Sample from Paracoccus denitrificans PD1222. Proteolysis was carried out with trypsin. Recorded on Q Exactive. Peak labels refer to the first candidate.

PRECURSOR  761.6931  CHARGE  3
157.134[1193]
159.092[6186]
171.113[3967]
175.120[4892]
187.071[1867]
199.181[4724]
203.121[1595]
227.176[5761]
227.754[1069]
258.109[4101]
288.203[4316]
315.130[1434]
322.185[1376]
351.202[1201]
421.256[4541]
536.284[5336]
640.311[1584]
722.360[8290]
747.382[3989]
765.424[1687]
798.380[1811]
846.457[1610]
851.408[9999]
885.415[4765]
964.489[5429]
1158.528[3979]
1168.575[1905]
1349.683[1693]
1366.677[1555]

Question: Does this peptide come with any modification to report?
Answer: Nope.

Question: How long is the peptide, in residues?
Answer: Its length is 20 residues.

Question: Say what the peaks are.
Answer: 175.120 is y1 +R, 322.185 is y2 +F, 421.256 is y3 +V, 536.284 is y4 +D, 722.360 is y5 +W, 851.408 is y6 +E, 964.489 is y7 +L, 1168.575 is y9 +GF, 1366.677 is y11 +PT, 187.071 is b2 +AD, 258.109 is b3 +A, 315.130 is ANE internal, 159.092 is imm W

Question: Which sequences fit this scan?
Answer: ADALANEMTPTGFLEWDVFR, 0.99
Probably mixed in: ILISDVQGNAISWSSAGTMGFK, charge 3, m/z 761.38; its peaks: 227.176 is b2, 351.202 is y3, 640.311 is y6, 798.380 is y8, 885.415 is y9, 1158.528 is y11